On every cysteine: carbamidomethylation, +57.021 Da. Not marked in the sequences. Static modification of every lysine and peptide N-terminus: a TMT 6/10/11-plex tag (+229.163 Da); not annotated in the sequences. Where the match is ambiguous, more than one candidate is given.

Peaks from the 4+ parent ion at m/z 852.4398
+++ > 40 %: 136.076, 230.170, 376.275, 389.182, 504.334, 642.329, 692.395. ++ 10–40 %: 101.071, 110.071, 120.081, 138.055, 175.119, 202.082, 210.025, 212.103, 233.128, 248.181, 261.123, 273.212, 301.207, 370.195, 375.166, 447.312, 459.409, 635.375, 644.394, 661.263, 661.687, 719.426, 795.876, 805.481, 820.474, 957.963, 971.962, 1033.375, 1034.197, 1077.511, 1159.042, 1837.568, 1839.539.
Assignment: APEDPLSM(+15.99)SCTRPPSAPNYLTAIGMGAK
Estimated probability: 90%
Molecular formula: C141[13C]8H242N36[15N]2O46S3
Calculated monoisotopic mass: 3405.7137 Da
Explained intensity: 63%
Source protein: Ephrin type-A receptor 2 (Epha2, Q03145)
Protein positions: 317-344
Explained peaks: {"Y immonium": 136.076, "internal PN": 212.103, "tag ion": 230.170, "a1": 273.212, "b1": 301.207, "internal PNY": 375.166, "y1": 376.275, "y2": 447.312, "y3": 504.334, "y4": 635.375, "b4": 642.329, "y5": 692.395, "b12^2+": 795.876, "y6": 805.481, "b16^2+": 971.962, "b18^2+": 1077.511, "b19^2+": 1159.042}

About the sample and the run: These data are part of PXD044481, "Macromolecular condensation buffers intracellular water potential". This one is from Mus musculus. Experimental condition: material: primary lung fibroblasts; tmt channels: control, hypoosmotic, hyperosmotic, low temperature, high temperature (duplicates) mixed in one run. Enzyme used for proteolysis: trypsin. Mass spectrometer Q Exactive, fragmentation HCD.